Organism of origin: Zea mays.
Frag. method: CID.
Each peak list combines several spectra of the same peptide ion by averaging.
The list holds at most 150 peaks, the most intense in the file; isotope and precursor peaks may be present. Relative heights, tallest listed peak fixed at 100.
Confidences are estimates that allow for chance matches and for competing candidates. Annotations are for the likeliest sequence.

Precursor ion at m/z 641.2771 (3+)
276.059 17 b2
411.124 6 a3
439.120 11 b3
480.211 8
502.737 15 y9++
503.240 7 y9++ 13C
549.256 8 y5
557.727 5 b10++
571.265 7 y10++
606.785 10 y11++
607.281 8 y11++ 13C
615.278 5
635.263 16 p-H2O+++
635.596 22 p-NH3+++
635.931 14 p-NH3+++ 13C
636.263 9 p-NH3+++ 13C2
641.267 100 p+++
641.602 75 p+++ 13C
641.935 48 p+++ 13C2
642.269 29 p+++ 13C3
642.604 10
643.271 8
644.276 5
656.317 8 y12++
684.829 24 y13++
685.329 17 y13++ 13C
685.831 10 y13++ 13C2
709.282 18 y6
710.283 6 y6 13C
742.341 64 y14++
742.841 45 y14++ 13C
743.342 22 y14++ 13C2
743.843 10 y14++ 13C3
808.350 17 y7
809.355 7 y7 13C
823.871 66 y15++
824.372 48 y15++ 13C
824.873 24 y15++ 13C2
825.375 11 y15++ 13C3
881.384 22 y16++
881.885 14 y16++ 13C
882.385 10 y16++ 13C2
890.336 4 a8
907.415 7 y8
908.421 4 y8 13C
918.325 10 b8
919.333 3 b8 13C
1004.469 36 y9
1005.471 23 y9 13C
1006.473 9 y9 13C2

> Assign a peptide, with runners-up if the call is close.
C(cam)DYN(deam)GVAHPVVC(cam)TESGR (99%)

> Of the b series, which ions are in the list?
b2, b3, b8 and b10.